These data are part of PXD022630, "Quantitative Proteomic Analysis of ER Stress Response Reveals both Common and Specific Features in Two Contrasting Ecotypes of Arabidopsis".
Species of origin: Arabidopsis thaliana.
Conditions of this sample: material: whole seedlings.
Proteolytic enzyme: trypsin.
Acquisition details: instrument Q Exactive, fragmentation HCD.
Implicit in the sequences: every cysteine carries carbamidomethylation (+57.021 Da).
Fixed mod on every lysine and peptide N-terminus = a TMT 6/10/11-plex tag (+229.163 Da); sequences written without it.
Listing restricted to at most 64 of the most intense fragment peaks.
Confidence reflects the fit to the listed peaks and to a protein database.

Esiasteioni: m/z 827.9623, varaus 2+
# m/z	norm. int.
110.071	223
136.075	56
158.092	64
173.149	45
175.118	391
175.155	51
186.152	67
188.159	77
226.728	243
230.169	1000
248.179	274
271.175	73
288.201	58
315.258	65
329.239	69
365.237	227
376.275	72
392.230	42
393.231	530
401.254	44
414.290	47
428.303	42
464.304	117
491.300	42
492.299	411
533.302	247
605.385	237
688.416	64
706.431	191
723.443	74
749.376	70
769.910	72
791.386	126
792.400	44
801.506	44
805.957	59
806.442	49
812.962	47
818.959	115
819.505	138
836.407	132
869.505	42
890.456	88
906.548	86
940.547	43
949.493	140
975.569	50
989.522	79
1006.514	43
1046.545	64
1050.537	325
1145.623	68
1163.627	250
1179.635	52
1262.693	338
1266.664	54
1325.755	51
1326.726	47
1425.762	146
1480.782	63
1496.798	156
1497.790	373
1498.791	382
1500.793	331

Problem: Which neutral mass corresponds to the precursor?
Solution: A neutral mass of 1653.910 Da follows from (m/z − 1.00728) × 2.

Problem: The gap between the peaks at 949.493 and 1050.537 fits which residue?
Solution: Peak-to-peak difference 101.044; matches threonine (T), residue mass 101.048.

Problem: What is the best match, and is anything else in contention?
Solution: YVITLSSEGSTLR
Estimated confidence: 99%
Next best: none

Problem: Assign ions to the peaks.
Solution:
175.118 → y1
288.201 → y2
533.302 → y5
749.376 → y7
836.407 → y8
949.493 → y9
1050.537 → y10
1163.627 → y11
1262.693 → y12
393.231 → b1
492.299 → b2
605.385 → b3
706.431 → b4
819.505 → b5
906.548 → b6
1179.635 → b9
1266.664 → b10
1480.782 → b12
158.092 → y1-NH3
271.175 → y2-NH3
1145.623 → y11-H2O
688.416 → b4-H2O
801.506 → b5-H2O
975.569 → b7-H2O
365.237 → a1
464.304 → a2
818.959 → prec-H2O^2
136.075 → Y immonium
230.169 → tag ion

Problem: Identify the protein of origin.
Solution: ER membrane protein complex subunit 1 (AT9943_LOCUS18901, A0A7G2FBW7), residues 647 to 659 (other genes whose proteins hold it: 3).

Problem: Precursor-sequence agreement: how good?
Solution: Using the theoretical m/z of 827.9643, one obtains an error of -2.4 ppm.

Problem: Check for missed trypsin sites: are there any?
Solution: No missed cleavages.

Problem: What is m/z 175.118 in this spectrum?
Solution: The ion at m/z 175.118 is y1, corresponding to the last residue (R), charge 1+.